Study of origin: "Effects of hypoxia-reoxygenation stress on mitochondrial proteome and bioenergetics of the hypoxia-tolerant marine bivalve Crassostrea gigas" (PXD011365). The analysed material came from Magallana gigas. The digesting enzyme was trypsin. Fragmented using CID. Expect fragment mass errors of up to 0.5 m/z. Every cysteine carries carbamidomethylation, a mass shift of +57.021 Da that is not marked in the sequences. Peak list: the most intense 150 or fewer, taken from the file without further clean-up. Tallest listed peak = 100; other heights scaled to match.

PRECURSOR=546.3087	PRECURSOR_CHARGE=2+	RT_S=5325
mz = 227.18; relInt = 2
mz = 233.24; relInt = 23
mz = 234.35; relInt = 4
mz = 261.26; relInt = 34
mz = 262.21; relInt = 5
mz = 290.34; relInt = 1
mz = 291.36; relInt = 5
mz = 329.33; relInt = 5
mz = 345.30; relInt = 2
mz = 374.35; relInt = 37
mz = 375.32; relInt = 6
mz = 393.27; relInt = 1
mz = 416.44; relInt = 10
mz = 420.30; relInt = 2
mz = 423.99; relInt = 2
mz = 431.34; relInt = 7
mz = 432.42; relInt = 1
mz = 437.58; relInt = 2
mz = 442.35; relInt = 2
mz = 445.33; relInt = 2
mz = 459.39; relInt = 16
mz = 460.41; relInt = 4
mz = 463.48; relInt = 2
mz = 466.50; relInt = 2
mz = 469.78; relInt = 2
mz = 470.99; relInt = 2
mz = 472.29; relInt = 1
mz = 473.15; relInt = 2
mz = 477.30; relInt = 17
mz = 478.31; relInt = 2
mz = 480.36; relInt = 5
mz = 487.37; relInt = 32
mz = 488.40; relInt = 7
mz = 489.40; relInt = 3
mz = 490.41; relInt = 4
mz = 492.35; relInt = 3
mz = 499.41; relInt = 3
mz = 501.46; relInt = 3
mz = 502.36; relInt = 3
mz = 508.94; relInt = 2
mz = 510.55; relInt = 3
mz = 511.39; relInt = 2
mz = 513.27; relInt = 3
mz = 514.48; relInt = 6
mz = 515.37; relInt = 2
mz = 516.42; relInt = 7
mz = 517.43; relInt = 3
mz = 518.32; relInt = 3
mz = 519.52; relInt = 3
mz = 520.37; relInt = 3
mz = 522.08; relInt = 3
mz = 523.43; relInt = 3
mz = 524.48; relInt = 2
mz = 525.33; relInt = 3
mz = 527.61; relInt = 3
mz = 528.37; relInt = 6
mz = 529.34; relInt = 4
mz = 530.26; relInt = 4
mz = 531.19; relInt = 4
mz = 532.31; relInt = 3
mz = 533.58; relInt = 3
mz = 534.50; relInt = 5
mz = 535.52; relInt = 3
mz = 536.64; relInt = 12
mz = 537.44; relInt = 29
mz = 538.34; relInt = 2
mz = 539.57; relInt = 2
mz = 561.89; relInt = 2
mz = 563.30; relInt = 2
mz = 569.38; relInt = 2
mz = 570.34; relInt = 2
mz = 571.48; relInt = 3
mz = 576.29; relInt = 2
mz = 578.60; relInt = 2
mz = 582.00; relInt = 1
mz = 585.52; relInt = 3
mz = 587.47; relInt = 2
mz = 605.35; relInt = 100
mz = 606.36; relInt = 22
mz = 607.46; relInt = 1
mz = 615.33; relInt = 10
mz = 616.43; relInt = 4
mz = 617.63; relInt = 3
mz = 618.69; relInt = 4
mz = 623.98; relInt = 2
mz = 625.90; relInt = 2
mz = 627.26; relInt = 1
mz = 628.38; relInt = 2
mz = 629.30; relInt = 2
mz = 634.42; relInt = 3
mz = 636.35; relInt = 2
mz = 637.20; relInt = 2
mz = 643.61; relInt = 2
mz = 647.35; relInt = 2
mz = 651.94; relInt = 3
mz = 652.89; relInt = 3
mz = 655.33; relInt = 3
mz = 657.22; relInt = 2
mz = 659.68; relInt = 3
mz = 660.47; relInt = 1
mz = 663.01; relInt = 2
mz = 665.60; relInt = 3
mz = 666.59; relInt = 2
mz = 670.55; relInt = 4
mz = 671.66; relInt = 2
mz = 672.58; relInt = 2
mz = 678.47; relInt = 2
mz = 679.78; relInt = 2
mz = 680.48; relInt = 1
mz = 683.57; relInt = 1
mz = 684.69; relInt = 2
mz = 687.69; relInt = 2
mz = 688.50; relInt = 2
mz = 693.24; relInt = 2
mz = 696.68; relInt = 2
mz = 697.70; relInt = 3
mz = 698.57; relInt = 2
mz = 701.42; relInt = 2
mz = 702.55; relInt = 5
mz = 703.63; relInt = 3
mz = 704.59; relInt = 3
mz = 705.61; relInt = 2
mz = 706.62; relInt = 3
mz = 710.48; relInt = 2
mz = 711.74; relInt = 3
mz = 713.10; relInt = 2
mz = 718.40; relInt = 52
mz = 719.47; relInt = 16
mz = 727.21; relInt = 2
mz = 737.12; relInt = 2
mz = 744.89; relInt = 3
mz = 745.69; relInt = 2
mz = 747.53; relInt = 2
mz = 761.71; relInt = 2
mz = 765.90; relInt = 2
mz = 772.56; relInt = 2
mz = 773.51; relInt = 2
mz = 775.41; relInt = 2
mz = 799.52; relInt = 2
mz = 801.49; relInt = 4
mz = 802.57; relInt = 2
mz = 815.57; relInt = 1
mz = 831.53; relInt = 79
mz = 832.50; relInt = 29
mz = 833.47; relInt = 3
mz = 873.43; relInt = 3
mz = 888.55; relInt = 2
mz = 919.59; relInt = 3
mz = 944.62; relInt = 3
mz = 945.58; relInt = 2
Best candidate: FLLLGAGESGK
Estimated confidence: 99%
PTMs: none; Calculated mass: 1090.6023 Da; Matched intensity: 62%; Source protein: Guanine nucleotide-binding protein G(i) subunit alpha (A0A8W8LPX9); Measured neutral mass: 1090.603 Da
Assigned peaks: 233.24 -> a2; 261.26 -> b2; 374.35 -> b3; 375.32 -> b3 iso1; 416.44 -> y9(2+); 459.39 -> a4; 477.30 -> y5; 478.31 -> y5 iso1; 487.37 -> b4; 488.40 -> b4 iso1; 537.44 -> prec-18(2+); 605.35 -> y7; 606.36 -> y7 iso1; 615.33 -> b6; 616.43 -> b6 iso1; 701.42 -> y8-17; 718.40 -> y8; 719.47 -> y8 iso1; 801.49 -> b8; 802.57 -> b8 iso1; 831.53 -> y9; 832.50 -> y9 iso1; 944.62 -> y10